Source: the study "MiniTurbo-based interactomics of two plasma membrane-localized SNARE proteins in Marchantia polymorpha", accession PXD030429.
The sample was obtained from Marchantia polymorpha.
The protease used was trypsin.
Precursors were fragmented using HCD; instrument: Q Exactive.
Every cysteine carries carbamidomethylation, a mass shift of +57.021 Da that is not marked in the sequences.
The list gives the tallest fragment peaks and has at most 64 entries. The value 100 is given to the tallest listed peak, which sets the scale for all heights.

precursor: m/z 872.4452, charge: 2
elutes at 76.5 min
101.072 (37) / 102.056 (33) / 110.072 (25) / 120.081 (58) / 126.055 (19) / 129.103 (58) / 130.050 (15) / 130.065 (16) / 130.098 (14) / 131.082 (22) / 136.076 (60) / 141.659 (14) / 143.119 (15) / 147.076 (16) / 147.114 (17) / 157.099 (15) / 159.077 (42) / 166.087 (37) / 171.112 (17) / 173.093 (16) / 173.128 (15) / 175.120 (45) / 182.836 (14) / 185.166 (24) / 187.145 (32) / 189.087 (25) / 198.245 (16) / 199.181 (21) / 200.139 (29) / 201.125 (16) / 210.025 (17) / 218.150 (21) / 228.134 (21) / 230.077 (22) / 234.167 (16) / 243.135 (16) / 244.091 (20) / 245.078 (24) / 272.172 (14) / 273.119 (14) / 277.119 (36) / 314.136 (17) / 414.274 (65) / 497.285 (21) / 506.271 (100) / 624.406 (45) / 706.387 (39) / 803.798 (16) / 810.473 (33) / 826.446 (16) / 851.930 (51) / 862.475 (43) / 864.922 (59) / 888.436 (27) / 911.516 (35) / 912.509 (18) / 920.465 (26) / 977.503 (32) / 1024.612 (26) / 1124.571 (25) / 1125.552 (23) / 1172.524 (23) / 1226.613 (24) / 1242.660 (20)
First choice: SAVDESMLTGEPLPVAK (prob. 0.99)
PTMs: none
Chemical formula: C75H126N18O27S
Theoretical neutral mass: 1742.8761 Da
Mass error: -0.1 ppm
Intensity explained: 26%
Bond coverage: 9 of 16
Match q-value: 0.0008
From protein: HMA domain-containing protein (AXG93_1842s1210, A0A176WGY2)
Residues: 414-430
Measured neutral mass: 1742.876 Da
Ion assignments:
  147.114 y1
  218.150 y2
  414.274 y4
  624.406 y6
  810.473 y8
  911.516 y9
  1024.612 y10
  1242.660 y12
  159.077 b2
  129.103 y1-H2O
  200.139 y2-H2O
  201.125 y2-NH3
  131.082 a2
  102.056 E immonium
Probable second peptide in the scan: SANDETFDGVSLPAYR, 2+, precursor 871.40. Ions: y1 175.120, b3 273.119, y4 506.271, y6 706.387, y8 862.475, y9 977.503, y10 1124.571